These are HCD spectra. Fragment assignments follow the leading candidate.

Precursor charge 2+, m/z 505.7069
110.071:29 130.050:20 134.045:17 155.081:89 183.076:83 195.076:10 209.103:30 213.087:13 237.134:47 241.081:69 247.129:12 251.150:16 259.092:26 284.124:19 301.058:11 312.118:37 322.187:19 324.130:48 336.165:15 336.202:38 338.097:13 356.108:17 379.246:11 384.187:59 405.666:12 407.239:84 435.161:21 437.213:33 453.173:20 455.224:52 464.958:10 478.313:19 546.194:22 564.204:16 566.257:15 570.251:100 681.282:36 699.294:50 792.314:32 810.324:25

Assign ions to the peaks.
134.05: y1 | 247.13: y2 | 384.19: y3 | 455.22: y4 | 570.25: y5 | 699.29: y6 | 183.08: b2 | 312.12: b3 | 437.21: y4-H2O | 681.28: y6-H2O | 810.32: y7-H2O | 405.67: y7-H2O++ | 155.08: a2 | 284.12: a3 | 209.10: int(AH) | 241.08: int(EE-H2O) | 251.15: int(HL) | 259.09: int(EE) | 322.19: int(AHL) | 324.13: int(DAH) | 453.17: int(EDAH) | 110.07: imm(H)

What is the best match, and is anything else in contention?
(pyro)-QAEEDAHLD [0.99]

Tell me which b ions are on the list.
b2 and b3.

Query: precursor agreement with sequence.
Referenced to the computed m/z of 505.7067, the error is +0.4 ppm.